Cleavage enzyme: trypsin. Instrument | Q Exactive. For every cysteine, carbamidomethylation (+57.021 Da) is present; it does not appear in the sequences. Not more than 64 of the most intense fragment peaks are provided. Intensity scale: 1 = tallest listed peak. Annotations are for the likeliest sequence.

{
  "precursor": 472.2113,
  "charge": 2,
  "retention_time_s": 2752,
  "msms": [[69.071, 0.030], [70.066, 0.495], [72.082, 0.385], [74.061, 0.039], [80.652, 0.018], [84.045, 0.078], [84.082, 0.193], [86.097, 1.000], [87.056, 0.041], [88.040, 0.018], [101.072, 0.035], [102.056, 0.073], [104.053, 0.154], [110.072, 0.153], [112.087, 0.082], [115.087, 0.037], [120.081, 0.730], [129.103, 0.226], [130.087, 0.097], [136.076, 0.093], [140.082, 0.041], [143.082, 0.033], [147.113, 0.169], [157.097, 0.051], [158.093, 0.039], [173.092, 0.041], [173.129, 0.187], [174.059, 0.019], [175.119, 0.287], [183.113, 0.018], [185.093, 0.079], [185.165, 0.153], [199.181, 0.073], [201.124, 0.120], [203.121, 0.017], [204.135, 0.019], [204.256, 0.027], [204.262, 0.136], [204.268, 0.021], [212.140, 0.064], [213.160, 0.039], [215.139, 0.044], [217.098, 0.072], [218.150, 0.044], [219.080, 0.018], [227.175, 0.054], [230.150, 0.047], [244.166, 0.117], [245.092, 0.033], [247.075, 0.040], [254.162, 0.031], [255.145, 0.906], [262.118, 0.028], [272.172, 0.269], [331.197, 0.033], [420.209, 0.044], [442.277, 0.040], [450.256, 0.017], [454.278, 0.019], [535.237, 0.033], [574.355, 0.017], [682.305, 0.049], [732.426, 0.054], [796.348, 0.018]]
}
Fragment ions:
y1: 147.113
y2: 218.150
y4: 420.209
y5: 535.237
y6: 682.305
y7: 796.348
b2: 262.118
y1-H2O: 129.103
y1-NH3: 130.087
y2-NH3: 201.124
b2-NH3: 245.092
Imm-K-NH3: 84.082
Imm-N: 87.056
Imm-D: 88.040
Imm-F: 120.081
First choice: FNFDDSAK (confidence 99%)
Modified residues: none
Chemical formula: C42H58N10O15
Mass error: -0.3 ppm
Intensity explained: 24%
Backbone bonds with an ion: 6 of 7
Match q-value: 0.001
Measured neutral mass: 942.408 Da